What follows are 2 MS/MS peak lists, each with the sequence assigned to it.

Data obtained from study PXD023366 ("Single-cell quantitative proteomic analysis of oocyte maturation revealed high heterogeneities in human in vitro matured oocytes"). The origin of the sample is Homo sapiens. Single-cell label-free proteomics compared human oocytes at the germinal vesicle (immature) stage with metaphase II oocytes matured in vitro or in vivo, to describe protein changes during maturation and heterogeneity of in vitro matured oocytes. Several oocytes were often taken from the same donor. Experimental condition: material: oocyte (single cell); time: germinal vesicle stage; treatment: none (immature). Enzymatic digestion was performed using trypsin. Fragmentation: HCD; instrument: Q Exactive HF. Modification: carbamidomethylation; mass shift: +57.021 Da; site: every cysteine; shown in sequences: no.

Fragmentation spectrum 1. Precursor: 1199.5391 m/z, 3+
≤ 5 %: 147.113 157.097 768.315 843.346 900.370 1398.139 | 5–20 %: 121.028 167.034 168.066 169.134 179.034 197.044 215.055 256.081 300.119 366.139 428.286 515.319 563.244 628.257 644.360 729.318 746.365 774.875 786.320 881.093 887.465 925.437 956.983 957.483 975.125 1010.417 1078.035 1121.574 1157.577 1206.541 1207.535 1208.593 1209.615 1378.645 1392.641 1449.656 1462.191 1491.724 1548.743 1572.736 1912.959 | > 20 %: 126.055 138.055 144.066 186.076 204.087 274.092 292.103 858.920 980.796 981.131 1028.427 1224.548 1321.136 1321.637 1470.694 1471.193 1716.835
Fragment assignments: {"oxonium HexNAc fragment": 138.055, "oxonium HexNAc fragment": 144.066, "y1": 147.113, "a2": 157.097, "oxonium HexNAc-2H2O": 168.066, "oxonium HexNAc-H2O": 186.076, "oxonium HexNAc": 204.087, "oxonium NeuAc-H2O": 274.092, "oxonium NeuAc": 292.103, "b3": 300.119, "oxonium HexHexNAc": 366.139, "y4": 428.286, "y5": 515.319, "b7": 628.257, "y6": 644.360, "y14^2+": 746.365, "b9-H2O": 768.315, "y15^2+": 774.875, "b9": 786.320, "b10": 843.346, "y17^2+": 858.920, "y28^3+": 881.093, "y8": 887.465, "b11": 900.370, "y19^2+": 956.983, "y19^2+ iso1": 957.483, "Y0^3+": 980.796, "Y0^3+ iso1": 981.131, "b12-H2O": 1010.417, "b12": 1028.427, "y22^2+": 1078.035, "y10": 1121.574, "b14-H2O": 1206.541, "b14-H2O iso1": 1207.535, "b14": 1224.548, "y28^2+": 1321.136, "y28^2+ iso1": 1321.637, "y29^2+": 1378.645, "b16": 1392.641, "b17": 1449.656, "Y0^2+": 1470.694, "Y0^2+ iso1": 1471.193, "y14": 1491.724, "y15": 1548.743, "y17": 1716.835, "y19": 1912.959}
Potential peptides:
1. SPDPSGSSAGGQPVPAGPGESPHGWESPALK, carrying O-linked sugar of composition HexNAc1Hex1NeuAc1 (+656.228 Da) at an undetermined site [probable, 90%]
Measured neutral mass: 3595.595 Da

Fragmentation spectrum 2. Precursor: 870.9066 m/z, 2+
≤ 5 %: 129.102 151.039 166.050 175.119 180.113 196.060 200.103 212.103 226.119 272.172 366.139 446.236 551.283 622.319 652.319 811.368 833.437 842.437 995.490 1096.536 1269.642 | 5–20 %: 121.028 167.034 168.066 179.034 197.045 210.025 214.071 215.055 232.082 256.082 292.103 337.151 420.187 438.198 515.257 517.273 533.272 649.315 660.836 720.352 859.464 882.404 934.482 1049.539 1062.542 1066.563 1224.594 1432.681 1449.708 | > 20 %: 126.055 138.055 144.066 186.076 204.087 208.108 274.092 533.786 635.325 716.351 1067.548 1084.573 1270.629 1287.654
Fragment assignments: {"oxonium HexNAc fragment": 138.055, "oxonium HexNAc fragment": 144.066, "oxonium HexNAc-2H2O": 168.066, "y1": 175.119, "oxonium HexNAc-H2O": 186.076, "oxonium HexNAc": 204.087, "b2-H2O": 208.108, "b2": 226.119, "y2": 272.172, "oxonium NeuAc-H2O": 274.092, "oxonium NeuAc": 292.103, "b3-NH3": 337.151, "oxonium HexHexNAc": 366.139, "b4-NH3": 438.198, "y4": 446.236, "y5": 517.273, "b5-NH3": 551.283, "b6-NH3": 622.319, "y8-NH3": 842.437, "y8": 859.464, "Y0": 1084.573, "Y1": 1287.654}
Potential peptides:
1. QPQTLASSPR and O-linked sugar of composition HexNAc1Hex1NeuAc1 (+656.228 Da), position not fixed by the fragments [probable, 90%]
Measured neutral mass: 1739.799 Da